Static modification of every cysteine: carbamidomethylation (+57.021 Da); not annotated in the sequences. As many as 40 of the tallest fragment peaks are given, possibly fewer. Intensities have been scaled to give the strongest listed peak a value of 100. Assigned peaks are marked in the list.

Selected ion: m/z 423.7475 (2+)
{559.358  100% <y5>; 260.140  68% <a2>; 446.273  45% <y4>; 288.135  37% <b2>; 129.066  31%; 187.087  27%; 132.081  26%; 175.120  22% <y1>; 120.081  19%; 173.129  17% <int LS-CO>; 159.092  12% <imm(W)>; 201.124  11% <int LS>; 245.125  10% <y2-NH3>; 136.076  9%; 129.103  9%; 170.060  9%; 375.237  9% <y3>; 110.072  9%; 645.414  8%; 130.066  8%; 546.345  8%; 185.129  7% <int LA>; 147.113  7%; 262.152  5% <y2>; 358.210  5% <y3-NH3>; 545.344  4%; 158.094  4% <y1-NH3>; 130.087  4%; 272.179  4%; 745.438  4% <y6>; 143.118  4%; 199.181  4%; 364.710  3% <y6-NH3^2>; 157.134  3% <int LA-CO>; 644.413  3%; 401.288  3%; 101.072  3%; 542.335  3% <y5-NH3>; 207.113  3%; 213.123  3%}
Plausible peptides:
1. TWLALSR | very strong, 99%
Formula: C39H63N11O10
Mass error: +5.3 ppm
Intensity explained: 64%
Cleavages seen: 6 of 6
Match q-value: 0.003
From protein: Sodium/potassium-transporting ATPase subunit alpha-1 (ATP1A1, P05023)
Taxon: Homo sapiens
Termini: one end was not made by the enzyme

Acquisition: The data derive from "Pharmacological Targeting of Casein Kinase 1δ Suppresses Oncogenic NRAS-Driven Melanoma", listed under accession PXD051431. Sample from Homo sapiens. Recorded for this sample: strain: SK-MEL-103; material: cells; treatment: bait: FLAG-S-NRAS Q61R; extract: tandem affinity purification (anti-FLAG then S-protein). The digestion used trypsin. Recorded with HCD fragmentation (instrument: Q Exactive).